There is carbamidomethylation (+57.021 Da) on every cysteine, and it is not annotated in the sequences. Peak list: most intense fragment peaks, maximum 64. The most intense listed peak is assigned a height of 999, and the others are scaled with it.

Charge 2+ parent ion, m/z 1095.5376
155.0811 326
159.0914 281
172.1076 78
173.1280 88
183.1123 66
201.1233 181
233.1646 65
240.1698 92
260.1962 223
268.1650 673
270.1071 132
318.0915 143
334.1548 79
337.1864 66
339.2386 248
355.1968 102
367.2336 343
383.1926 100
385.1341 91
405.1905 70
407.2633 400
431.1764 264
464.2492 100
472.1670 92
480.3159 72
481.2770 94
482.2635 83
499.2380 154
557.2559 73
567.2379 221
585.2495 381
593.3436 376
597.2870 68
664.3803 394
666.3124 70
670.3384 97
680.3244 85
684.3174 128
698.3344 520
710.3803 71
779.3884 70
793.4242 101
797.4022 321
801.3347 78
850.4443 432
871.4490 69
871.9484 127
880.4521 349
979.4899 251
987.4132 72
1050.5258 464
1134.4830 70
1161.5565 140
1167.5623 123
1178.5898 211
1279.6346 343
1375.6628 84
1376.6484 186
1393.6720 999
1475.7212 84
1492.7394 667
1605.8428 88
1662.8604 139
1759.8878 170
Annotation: 260.1962 y2 +IK | 407.2633 y3 +F | 593.3436 y4 +W | 664.3803 y5 +A | 793.4242 y6 +E | 850.4443 y7 +G | 979.4899 y8 +E | 1050.5258 y9 +A | 1178.5898 y10 +Q | 1279.6346 y11 +T | 1393.6720 y12 +N | 1492.7394 y13 +V | 1662.8604 y15 +GL | 1759.8878 y16 +P | 880.4521 y16 2+ | 201.1233 b2 +LS | 431.1764 b4 +DD | 585.2495 b6 +PG | 698.3344 b7 +L | 797.4022 b8 +V | 1161.5565 y10-NH3 | 1375.6628 y12-H2O | 1376.6484 y12-NH3 | 1475.7212 y13-NH3 | 871.4490 y16-H2O 2+ | 871.9484 y16-NH3 2+ | 183.1123 b2-H2O | 567.2379 b6-H2O | 680.3244 b7-H2O | 779.3884 b8-H2O | 173.1280 a2 | 557.2559 a6 | 670.3384 a7 | 155.0811 internal PG | 268.1650 internal PGL | 270.1071 internal DPG | 318.0915 internal SDD | 334.1548 internal WF | 367.2336 internal PGLV | 383.1926 internal DPGL | 385.1341 internal DDPG | 405.1905 internal AWF | 481.2770 internal PGLVN | 159.0914 imm W
Candidate sequences:
- LSDDPGLVNTQAEGEAWFIK [0.99]
PTMs: none | Elemental formula: C98H148N24O33 | Monoisotopic mass: 2189.0641 Da | Mass error: -1.6 ppm | Species: Phaeodactylum tricornutum | Neutral mass: 2189.061 Da | Order not shown by the fragments: L1-S2, I19-K20

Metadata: The sample under study is from Phaeodactylum tricornutum. Sample conditions: material: cells. Digestion protease: trypsin. Acquisition instrument: Q Exactive Plus.